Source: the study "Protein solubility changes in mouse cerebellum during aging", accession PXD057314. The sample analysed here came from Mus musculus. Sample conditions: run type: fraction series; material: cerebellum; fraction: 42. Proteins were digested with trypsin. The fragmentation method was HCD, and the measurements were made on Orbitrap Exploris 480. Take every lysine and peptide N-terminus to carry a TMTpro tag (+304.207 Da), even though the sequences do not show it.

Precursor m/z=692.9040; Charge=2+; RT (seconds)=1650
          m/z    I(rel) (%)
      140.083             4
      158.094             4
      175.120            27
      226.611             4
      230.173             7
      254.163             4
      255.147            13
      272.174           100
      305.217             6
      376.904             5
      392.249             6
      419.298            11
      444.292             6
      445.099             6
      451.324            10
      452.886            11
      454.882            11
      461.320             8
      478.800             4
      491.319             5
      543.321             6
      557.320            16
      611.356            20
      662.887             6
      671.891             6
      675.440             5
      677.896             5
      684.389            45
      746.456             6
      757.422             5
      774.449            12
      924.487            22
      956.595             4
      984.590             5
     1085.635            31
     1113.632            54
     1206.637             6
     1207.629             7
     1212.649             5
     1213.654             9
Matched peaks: 158.094 = y1-NH3+ | 175.120 = y1+ | 254.163 = y2-H2O+ | 255.147 = y2-NH3+ | 272.174 = y2+ | 305.217 = cleaved tag | 461.320 = b1+ | 557.320 = b7++ | 611.356 = y5+ | 684.389 = prec-NH3++ | 746.456 = a4+ | 757.422 = b4-NH3+ | 774.449 = b4+ | 924.487 = y8+ | 956.595 = a6+ | 984.590 = b6+ | 1085.635 = a7+ | 1113.632 = b7+
Suggested sequence: RPSEPLEPR
Chance of being right: 0.98
Other possibilities: none
PTMs: only the fixed ones | Calculated mass: 1383.7795 Da | Backbone bonds with an ion: 5 of 8 | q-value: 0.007